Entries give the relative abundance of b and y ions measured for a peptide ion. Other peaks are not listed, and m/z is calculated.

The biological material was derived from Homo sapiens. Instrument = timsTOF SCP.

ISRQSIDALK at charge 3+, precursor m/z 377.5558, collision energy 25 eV
243.145|40 <b4++>
260.197|456 <y2>
331.234|350 <y3>
357.224|425 <b3>
446.261|535 <y4>
485.283|381 <b4>
509.288|1000 <y9++>
559.345|279 <y5>
572.315|243 <b5>
646.377|442 <y6>
774.436|296 <y7>
800.426|310 <b7>
871.463|243 <b8>

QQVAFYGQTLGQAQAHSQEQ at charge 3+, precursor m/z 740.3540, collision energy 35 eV
257.124|370 <b2>
356.193|453 <b3>
414.186|745 <y7++>
427.230|490 <b4>
491.210|349 <y4>
574.298|1000 <b5>
598.786|479 <y11++>
628.269|219 <y5>
649.310|568 <y12++>
699.306|307 <y6>
737.362|297 <b6>
741.850|234 <y14++>
794.383|880 <b7>
827.364|339 <y7>
898.401|344 <y8>
922.442|333 <b8>
1023.489|224 <b9>
1083.481|417 <y10>

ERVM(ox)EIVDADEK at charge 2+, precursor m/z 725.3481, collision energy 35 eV
276.155|653 <y2>
391.182|419 <y3>
462.219|1000 <y4>
577.246|686 <y5>
676.315|782 <y6>
774.381|709 <b6>
789.399|548 <y7>
988.477|73 <b8>